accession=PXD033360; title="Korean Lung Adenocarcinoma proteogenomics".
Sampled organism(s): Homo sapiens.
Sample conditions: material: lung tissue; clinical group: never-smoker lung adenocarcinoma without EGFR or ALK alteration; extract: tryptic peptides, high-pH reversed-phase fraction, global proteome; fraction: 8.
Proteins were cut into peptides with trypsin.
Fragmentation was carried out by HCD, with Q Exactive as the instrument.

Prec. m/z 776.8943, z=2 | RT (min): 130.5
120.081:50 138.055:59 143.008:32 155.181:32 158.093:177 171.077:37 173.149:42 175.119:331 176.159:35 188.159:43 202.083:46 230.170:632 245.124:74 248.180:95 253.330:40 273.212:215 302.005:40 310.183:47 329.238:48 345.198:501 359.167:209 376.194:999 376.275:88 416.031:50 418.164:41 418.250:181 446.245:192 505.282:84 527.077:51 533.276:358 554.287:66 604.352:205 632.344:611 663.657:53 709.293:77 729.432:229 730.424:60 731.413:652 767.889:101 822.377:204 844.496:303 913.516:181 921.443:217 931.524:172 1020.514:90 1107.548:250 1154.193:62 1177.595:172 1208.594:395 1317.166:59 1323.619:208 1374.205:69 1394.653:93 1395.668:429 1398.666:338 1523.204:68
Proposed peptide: (tmt)-DTSVVLSMDNSR - confident, 99%
PTMs: a TMT 6/10/11-plex tag on the N-terminus
Error: -1.6 ppm
Share of listed intensity explained: 73%
Neutral mass: 1551.774 Da
Specificity: one end was not made by the enzyme
Order not shown by the fragments: M8-D9, N10-S11
Fragment annotation: 158.093 -> y_1-NH3, 175.119 -> y_1, 202.083 -> int. NS, 230.170 -> intact tag, 245.124 -> y_2-NH3, 345.198 -> b_1, 359.167 -> y_3-NH3, 376.194 -> y_3, 418.250 -> a_2, 446.245 -> b_2, 505.282 -> a_3, 533.276 -> b_3, 604.352 -> a_4, 632.344 -> b_4, 709.293 -> y_6, 731.413 -> b_5, 767.889 -> p-H2O²⁺, 822.377 -> y_7, 844.496 -> b_6, 913.516 -> b_7-H2O, 921.443 -> y_8, 931.524 -> b_7, 1020.514 -> y_9, 1107.548 -> y_10, 1177.595 -> b_9, 1208.594 -> y_11